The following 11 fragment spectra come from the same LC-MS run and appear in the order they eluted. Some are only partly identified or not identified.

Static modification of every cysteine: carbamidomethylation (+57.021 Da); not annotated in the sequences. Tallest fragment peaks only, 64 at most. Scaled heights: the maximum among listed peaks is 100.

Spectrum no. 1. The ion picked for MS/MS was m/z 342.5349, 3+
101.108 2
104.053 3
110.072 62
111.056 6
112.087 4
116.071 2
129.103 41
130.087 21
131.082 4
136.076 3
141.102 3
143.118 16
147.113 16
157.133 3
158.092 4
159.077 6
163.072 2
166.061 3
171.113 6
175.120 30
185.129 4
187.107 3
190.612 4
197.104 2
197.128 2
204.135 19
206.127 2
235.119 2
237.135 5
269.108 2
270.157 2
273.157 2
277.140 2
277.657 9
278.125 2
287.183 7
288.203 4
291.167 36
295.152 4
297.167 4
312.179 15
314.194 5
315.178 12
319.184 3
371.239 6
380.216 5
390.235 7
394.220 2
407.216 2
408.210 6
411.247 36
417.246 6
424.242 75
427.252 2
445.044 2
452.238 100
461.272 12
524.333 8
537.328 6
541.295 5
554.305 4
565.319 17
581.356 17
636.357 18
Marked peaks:
y1 +K: 147.113
y2 +G: 204.135
y3 +S: 291.167
y4 +V: 390.235
y5 +A: 461.272
b3 +RGT: 315.178
b3^2+: 158.092
b4 +H: 452.238
b5 +I: 565.319
b6 +A: 636.357
y1-H2O: 129.103
y1-NH3: 130.087
y2-NH3: 187.107
y3-H2O: 273.157
b2-NH3: 197.104
b3-H2O: 297.167
a3: 287.183
a4: 424.242
a5: 537.328
internal GT-CO: 131.082
internal AV-CO: 143.118
internal IA-CO: 157.133
internal GT: 159.077
internal AV: 171.113
internal IA: 185.129
imm K: 101.108
imm H: 110.072
imm R-NH3: 112.087
Sequence: RGTHIAVSGK - 99%
Protein: AMP-dependent synthetase/ligase domain-containing protein (HMPREF9195_02196, A0AA87NNZ4)
Residues: 77-86

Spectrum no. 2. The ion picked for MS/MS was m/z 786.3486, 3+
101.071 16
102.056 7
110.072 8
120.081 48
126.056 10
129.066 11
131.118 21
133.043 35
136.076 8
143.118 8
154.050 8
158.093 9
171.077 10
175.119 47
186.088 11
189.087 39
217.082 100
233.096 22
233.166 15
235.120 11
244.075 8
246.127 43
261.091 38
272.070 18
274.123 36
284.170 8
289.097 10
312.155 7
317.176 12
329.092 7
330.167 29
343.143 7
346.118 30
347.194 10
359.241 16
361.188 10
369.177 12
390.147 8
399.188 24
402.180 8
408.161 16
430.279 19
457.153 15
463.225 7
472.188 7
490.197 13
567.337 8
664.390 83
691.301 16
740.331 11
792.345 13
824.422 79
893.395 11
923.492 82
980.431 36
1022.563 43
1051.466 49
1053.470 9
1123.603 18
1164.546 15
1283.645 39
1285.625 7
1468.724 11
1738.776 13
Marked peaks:
y1 +R: 175.119
y5: 463.225
y7 +NY: 740.331
y1-NH3: 158.093
a2: 143.118
imm Q: 101.071
imm E: 102.056
imm Y: 136.076
Sequence: AVM(ox)AENSGVNAENWQNYSGGSR - 60% / other - 40%
Probable second peptide in the scan: SELCIQCGQCTVVCPHAAIR [z=3] - b2 217.082, b3 330.167, y3 359.241, y4 430.279, b4 490.197, y5 567.337, y6 664.390, y7 824.422, y8 923.492, y9 1022.563, y10 1123.603, y13 1468.724

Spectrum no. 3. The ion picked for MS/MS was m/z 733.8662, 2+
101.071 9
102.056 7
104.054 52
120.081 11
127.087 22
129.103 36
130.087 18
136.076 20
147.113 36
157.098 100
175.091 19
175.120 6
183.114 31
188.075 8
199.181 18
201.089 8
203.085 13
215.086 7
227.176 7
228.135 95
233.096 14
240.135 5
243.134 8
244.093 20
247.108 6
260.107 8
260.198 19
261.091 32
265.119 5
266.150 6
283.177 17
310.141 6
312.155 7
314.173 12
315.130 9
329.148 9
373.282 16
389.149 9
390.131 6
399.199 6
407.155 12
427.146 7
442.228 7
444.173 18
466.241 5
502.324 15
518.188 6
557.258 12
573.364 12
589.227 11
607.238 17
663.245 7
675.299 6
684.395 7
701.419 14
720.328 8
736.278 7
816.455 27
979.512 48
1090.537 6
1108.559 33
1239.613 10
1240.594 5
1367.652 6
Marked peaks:
y1 +K: 147.113
y2 +I: 260.198
y3 +L: 373.282
y4 +E: 502.324
y5 +A: 573.364
y6 +Q: 701.419
y7 +D: 816.455
y8 +Y: 979.512
y9 +E: 1108.559
y12 +GAM: 1367.652
b2 +VG: 157.098
b3 +A: 228.135
y1-NH3: 130.087
y6-NH3: 684.395
y9-H2O: 1090.537
a2: 129.103
internal AM-CO: 175.091
internal LI-CO: 199.181
internal AE: 201.089
internal AM: 203.085
internal LI: 227.176
internal ME-CO: 233.096
internal EL: 243.134
internal DQ: 244.093
internal GAM: 260.107
internal ME: 261.091
internal AEL: 314.173
internal DQA: 315.130
internal QAE: 329.148
internal GAME: 389.149
internal YDQ: 407.155
internal QAEL: 442.228
internal DQAE: 444.173
imm Q: 101.071
imm E: 102.056
imm M: 104.054
imm Y: 136.076
Sequence: VGAMEYDQAELIK - 99%
Protein: Thioredoxin domain-containing protein (HMPREF9195_01662, A0AA87NQ64)
Residues: 191-203

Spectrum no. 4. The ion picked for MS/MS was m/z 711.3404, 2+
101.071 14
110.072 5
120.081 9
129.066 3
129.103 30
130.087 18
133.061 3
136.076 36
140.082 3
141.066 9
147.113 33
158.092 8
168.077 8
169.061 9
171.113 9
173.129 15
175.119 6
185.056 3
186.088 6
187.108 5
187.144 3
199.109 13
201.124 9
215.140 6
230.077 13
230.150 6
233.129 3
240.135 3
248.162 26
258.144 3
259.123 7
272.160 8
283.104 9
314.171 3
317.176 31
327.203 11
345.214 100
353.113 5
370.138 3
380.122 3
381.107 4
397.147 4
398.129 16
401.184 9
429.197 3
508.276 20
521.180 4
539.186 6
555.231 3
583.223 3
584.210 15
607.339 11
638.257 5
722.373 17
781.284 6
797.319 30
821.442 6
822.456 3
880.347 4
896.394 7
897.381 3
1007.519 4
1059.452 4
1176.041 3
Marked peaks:
y1 +K: 147.113
y2 +T: 248.162
y3 +P: 345.214
y4 +Y: 508.276
y6 +DV: 722.373
y7 +V: 821.442
y8 +W: 1007.519
b2 +QG: 186.088
y1-H2O: 129.103
y1-NH3: 130.087
y2-H2O: 230.150
y3-H2O: 327.203
b2-H2O: 168.077
b2-NH3: 169.061
b3-H2O: 283.104
b4-H2O: 397.147
b4-NH3: 398.129
b5-H2O: 583.223
b5-NH3: 584.210
b7-H2O: 797.319
b8-H2O: 896.394
b8-NH3: 897.381
b9-H2O: 1059.452
a1: 101.071
a2: 158.092
internal PT-CO: 171.113
internal PT: 199.109
internal DN: 230.077
internal VDV: 314.171
internal WVD: 401.184
imm Y: 136.076
Sequence: QGDNWVDVYPTK - 99%
Protein: Flagellar filament outer layer protein FlaA (HMPREF9195_00014, A0AA87NNU0)
Residues: 96-107

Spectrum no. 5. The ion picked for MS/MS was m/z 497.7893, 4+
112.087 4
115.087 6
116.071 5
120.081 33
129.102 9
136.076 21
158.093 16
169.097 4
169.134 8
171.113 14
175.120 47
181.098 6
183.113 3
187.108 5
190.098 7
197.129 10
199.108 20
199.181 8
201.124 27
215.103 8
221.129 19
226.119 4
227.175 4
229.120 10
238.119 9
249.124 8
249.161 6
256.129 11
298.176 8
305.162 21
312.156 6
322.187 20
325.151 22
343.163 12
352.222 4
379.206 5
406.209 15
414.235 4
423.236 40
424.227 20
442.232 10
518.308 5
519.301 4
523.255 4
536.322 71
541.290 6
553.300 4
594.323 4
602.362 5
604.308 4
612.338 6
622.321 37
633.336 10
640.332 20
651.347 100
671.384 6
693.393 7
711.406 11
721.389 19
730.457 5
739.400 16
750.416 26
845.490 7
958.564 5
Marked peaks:
y1 +R: 175.120
y5: 602.362
y6 +K: 730.457
y7 +D: 845.490
y8 +L: 958.564
y9^2+ +I: 536.322
y1-NH3: 158.093
y7-H2O^2+: 414.235
a2: 249.161
imm R-NH3: 112.087
imm Y: 136.076
Sequence: YIDGNAGLLILDKELGKR - 90%
Protein: Ferritin (HMPREF9195_01445, A0AA87NSR1)
Residues: 144-161
Probable second peptide in the scan: VPTPTGSVVDLTFR [z=3] - b2 197.129, b3 298.176, y2 322.187, y3 423.236, b6 553.300, b7 640.332, y5 651.347, b8 739.400, y6 750.416

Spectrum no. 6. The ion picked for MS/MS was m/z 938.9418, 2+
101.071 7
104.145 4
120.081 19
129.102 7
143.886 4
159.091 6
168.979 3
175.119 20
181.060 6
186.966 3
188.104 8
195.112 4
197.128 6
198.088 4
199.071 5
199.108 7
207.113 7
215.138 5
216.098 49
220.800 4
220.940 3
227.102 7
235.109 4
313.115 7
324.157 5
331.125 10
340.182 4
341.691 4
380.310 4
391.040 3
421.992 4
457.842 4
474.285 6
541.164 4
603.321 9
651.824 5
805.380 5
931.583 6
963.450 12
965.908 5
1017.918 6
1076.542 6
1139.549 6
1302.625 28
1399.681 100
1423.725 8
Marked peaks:
y1 +R: 175.119
y3 +WI: 474.285
y4 +E: 603.321
y6 +SD: 805.380
y8 +GT: 963.450
y9 +L: 1076.542
y11 +PE: 1302.625
y11^2+: 651.824
y12 +P: 1399.681
b2 +NT: 216.098
b3 +D: 331.125
b2-H2O: 198.088
b2-NH3: 199.071
b3-H2O: 313.115
a2: 188.104
internal PP: 195.112
internal PE-CO: 199.108
internal PE: 227.102
internal PPE: 324.157
imm F: 120.081
imm W: 159.091
Sequence: NTDFPPELGTSDEWIR - 99%
Protein: Beta-ketoacyl-[acyl-carrier-protein] synthase III (fabH, A0AA87NVR5)
Residues: 19-34

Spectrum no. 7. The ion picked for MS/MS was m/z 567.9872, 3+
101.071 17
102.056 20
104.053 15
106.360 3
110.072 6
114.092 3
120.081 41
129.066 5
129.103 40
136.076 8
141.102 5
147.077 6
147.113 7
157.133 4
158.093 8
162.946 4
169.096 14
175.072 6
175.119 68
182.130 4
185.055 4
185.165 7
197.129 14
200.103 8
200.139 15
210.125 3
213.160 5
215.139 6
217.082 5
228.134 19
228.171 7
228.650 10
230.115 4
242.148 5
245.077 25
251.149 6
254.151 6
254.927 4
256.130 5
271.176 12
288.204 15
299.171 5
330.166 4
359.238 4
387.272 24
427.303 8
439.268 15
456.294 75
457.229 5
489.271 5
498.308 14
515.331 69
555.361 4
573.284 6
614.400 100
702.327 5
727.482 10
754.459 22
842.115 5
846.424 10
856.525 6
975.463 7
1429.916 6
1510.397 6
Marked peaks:
y1 +R: 175.119
y2 +L: 288.204
y3 +V: 387.272
y4 +Q: 515.331
y5 +V: 614.400
y6 +I: 727.482
y7 +E: 856.525
b2 +SS: 175.072
b5 +VKS: 489.271
b8 +ELD: 846.424
b9 +E: 975.463
y1-NH3: 158.093
y2-NH3: 271.176
y4-NH3: 498.308
b3-H2O: 256.130
a2: 147.077
internal IV-CO: 185.165
internal VQ-CO: 200.139
internal IV: 213.160
internal SE: 217.082
internal VQ: 228.134
internal VK: 228.171
internal DE: 245.077
internal SEL: 330.166
internal DEIV: 457.229
imm Q: 101.071
imm E: 102.056
Sequence: SSVKSELDEIVQVLR - 99%
Protein: Cytosol non-specific dipeptidase (HMPREF9195_00954, A0AA87TF44)
Residues: 362-376
Probable second peptide in the scan: QLGLTTPTTLDEMIAQVPAIR [z=4] - b2 242.148, b3 299.171, y4 456.294, y5 555.361, y7 754.459

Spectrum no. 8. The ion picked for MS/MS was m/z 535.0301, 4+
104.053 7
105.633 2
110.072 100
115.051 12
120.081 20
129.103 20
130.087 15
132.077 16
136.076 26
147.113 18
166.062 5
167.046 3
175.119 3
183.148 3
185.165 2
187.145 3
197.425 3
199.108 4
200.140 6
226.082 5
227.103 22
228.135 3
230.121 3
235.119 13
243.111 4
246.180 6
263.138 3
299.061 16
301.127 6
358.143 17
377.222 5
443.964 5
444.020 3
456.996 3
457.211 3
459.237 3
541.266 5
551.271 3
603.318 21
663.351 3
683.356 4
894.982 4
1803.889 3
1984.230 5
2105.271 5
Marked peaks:
y1 +K: 147.113
y2 +V: 246.180
y3 +M: 377.222
y5 +PE: 603.318
b2 +NQ: 243.111
y1-H2O: 129.103
y1-NH3: 130.087
b2-NH3: 226.082
internal PE-CO: 199.108
internal PE: 227.103
internal PH: 235.119
internal YV: 263.138
internal PEM: 358.143
internal PEMV: 457.211
imm M: 104.053
imm H: 110.072
imm F: 120.081
imm Y: 136.076
Sequence: NQPHFDALVHYVIPEMVK - 90%
Protein: protein-glutamate O-methyltransferase (HMPREF9195_01479, A0AA87NST8)
Residues: 80-97

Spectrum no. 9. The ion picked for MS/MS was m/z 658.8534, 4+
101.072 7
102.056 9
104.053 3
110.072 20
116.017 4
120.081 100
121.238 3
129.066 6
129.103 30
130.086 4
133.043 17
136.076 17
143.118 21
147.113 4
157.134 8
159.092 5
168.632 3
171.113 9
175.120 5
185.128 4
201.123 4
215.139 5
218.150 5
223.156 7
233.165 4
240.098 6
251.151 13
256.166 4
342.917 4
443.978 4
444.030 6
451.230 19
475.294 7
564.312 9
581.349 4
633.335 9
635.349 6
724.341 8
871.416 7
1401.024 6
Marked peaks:
y1 +K: 147.113
y2 +A: 218.150
y5 +SVA: 475.294
b2 +HL: 251.151
b4 +AE: 451.230
b5 +I: 564.312
b6 +C: 724.341
b7 +F: 871.416
y1-H2O: 129.103
y1-NH3: 130.086
y2-NH3: 201.123
a2: 223.156
internal VA-CO: 143.118
internal LA-CO: 157.134
internal VA: 171.113
internal LA: 185.128
imm Q: 101.072
imm E: 102.056
imm H: 110.072
imm F: 120.081
imm C(cam): 133.043
Sequence: HLAEICFLEQAFVKDDKLSVAAK - 90%
Protein: Elongation factor Ts (tsf, A0AA87TEG1)
Residues: 232-254

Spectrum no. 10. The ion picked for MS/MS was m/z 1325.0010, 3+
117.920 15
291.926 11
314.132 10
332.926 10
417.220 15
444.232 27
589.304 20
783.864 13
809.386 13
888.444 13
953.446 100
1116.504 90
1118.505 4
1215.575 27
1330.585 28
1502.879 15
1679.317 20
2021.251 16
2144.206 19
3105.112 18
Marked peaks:
y4: 417.220
y6 +TA: 589.304
y8 +GY: 809.386
y10 +GS: 953.446
y11 +Y: 1116.504
y12 +V: 1215.575
y13 +D: 1330.585
Sequence: VTLSGAVERPGTYELAETETLAQLIDVYGSGYTAGANR - 60% / other - 40%

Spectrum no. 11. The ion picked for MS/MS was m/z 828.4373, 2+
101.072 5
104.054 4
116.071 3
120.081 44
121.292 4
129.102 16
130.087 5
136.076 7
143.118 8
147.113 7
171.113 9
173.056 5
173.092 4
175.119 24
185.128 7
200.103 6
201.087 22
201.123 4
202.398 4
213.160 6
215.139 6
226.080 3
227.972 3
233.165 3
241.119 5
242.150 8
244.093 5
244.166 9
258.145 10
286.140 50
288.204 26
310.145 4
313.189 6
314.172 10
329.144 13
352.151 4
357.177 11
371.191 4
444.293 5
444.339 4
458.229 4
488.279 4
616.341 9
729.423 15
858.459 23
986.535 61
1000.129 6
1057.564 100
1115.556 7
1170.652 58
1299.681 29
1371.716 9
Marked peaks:
y1 +R: 175.119
y2 +L: 288.204
y4 +AE: 488.279
y5 +Q: 616.341
y6 +I: 729.423
y7 +E: 858.459
y8 +Q: 986.535
y9 +A: 1057.564
y10 +L: 1170.652
y11 +E: 1299.681
b2 +DG: 173.056
b3 +L: 286.140
b4 +A: 357.177
a3: 258.145
internal GL-CO: 143.118
internal GL: 171.113
internal AE-CO: 173.092
internal LA: 185.128
internal AQ: 200.103
internal AE: 201.087
internal IQ: 242.150
internal LAQ: 313.189
internal LAE: 314.172
internal AQE: 329.144
internal QEI: 371.191
imm Q: 101.072
Sequence: DGLAELAQEIQAELR - 99%
Protein: Glycine--tRNA ligase (glyQS, A0AA87NR43)
Residues: 363-377

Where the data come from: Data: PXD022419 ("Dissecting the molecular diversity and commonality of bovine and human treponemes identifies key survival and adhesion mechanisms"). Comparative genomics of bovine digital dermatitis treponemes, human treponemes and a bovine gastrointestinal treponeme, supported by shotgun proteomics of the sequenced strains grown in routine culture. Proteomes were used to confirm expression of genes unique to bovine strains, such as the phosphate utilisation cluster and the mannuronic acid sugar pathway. Experimental condition: material: cell pellet. Cleavage enzyme: trypsin. Mass spectrometer used: Q Exactive.